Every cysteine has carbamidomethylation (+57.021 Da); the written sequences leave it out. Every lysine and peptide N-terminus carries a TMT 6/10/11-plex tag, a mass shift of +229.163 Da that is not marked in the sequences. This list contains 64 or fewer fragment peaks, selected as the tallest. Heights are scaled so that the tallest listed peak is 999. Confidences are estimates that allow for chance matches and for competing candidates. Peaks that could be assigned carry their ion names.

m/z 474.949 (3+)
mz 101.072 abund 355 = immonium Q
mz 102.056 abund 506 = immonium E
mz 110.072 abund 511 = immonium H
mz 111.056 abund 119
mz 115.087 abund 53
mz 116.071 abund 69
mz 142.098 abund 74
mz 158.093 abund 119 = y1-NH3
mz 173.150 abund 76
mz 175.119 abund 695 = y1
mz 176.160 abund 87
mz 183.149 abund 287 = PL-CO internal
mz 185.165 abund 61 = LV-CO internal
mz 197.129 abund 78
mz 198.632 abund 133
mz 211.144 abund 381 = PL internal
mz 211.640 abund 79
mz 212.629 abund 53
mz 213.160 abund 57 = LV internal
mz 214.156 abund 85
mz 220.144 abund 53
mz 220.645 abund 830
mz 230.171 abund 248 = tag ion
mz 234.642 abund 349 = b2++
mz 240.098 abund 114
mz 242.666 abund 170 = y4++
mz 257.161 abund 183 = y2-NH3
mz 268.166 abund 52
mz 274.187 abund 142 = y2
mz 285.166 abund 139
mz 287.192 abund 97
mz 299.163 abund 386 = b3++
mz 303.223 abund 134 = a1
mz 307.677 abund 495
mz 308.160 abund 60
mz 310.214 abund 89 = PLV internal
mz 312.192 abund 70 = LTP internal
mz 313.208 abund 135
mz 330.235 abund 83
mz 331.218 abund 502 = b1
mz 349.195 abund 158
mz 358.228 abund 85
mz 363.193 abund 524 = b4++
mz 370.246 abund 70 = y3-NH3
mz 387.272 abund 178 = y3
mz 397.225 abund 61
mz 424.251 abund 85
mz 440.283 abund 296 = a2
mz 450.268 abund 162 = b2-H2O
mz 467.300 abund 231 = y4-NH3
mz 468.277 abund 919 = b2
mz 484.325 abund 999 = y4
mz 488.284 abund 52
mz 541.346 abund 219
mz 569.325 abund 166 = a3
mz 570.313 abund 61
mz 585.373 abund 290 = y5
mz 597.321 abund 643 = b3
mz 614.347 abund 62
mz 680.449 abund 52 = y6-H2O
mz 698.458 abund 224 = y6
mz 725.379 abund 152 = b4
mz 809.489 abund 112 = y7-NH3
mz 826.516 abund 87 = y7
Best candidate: THEQLTPLVR [very strong]
Calculated mass: 1421.8194 Da | Explained intensity: 73% | Bonds covered: 9 of 9 | Protein's organism: Mus musculus | Order taken from the database: none

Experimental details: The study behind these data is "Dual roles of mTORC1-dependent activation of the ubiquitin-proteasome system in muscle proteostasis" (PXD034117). Source species: Mus musculus. Sample details: material: skeletal muscle. Protease for the digest: trypsin. Acquired on Q Exactive HF.